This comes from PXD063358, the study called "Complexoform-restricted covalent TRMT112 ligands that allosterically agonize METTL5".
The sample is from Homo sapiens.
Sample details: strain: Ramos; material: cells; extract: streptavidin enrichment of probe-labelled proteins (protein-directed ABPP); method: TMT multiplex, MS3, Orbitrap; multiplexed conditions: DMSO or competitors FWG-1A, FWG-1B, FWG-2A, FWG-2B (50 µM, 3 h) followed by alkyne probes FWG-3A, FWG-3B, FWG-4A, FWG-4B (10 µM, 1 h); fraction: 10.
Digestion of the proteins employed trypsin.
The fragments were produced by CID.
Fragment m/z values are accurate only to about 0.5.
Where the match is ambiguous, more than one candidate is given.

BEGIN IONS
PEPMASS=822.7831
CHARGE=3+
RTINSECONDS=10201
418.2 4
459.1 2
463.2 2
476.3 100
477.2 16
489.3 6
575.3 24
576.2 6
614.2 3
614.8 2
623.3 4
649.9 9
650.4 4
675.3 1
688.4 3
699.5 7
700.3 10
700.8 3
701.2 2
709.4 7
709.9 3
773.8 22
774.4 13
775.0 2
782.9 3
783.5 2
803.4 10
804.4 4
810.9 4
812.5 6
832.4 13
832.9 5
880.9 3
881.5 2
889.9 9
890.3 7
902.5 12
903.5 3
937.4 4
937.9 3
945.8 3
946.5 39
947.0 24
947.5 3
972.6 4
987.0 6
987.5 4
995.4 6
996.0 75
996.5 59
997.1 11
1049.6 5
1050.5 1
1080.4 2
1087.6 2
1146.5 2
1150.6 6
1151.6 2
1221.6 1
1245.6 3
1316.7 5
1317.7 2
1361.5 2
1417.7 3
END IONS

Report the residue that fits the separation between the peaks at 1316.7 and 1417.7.
The peaks are 101.0 apart, matching threonine (T) with residue mass 101.0.

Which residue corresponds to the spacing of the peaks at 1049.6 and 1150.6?
Gap of 101.0 observed, consistent with residue mass 101.0 for threonine (T).

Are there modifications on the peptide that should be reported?
Yes, the peptide is modified: a TMTpro tag on the N-terminus and carbamidomethylation on C6.

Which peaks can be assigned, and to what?
b(1) 418.2
y(4) 476.3
y(4) M+1 477.2
b(2) 489.3
y(5) 575.3
y(5) M+1 576.2
b(10)-H2O^2 649.9
y(6) 688.4
b(4) 699.5
b(11)-H2O^2 700.3
b(11)^2 709.4
b(12)-H2O^2 773.8
b(12)^2 782.9
y(7) 803.4
y(7) M+1 804.4
b(5) 812.5
b(13)^2 832.4
b(14)-H2O^2 880.9
b(14)^2 889.9
y(8) 902.5
y(8) M+1 903.5
b(15)^2 946.5
b(6) 972.6
b(16)-H2O^2 987.0
b(16)^2 996.0
y(9) 1049.6
y(9) M+1 1050.5
b(7) 1087.6
y(10) 1150.6
y(10) M+1 1151.6
y(11) 1221.6
b(9) 1245.6
b(10) 1316.7
b(10) M+1 1317.7
b(11) 1417.7

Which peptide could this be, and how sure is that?
[TMTpro]-LAPILC[Carbamidomethyl]DGTATFVDLVPGFR
Certainty: 0.99
Other possibilities: none in contention

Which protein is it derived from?
Centromere/kinetochore protein zw10 homolog (ZW10, O43264), residues 563 to 582.